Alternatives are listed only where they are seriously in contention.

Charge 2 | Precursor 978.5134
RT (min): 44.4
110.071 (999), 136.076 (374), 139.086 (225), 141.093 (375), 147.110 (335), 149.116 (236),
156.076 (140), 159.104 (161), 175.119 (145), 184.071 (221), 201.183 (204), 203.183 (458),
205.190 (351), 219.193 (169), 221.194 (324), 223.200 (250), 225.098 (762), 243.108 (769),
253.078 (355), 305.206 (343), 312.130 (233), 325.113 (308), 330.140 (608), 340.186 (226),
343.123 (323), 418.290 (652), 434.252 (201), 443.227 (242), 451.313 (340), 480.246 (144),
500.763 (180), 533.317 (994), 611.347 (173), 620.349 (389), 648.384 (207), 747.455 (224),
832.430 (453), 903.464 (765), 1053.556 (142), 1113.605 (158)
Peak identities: y2 (243.108), y3 (330.140), y4 (443.227), y10 (1053.556), b1 (418.290), b2 (533.317), b3 (620.349), b5 (832.430), b6 (903.464), b8 (1113.605), y2-H2O (225.098), y3-H2O (312.130), internal PLE (340.186), Imm-H (110.071)
Candidates:
1. [iTRAQ8plex]-IDSPDAPLEGTIISHS - 0.99
PTMs: an iTRAQ 8-plex tag on the N-terminus | Theoretical neutral mass: 1955.0154 Da | Order not shown by the fragments: P4-D5, P7-L8, E9-I12, H15-S16

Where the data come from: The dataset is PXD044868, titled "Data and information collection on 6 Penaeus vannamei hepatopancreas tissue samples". Source species: Penaeus vannamei. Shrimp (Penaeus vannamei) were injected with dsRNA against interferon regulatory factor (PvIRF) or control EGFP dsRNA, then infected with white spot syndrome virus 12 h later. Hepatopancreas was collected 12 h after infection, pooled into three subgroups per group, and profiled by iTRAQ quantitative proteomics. The protein sample was treated with trypsin for digestion. Measured on Q Exactive HF.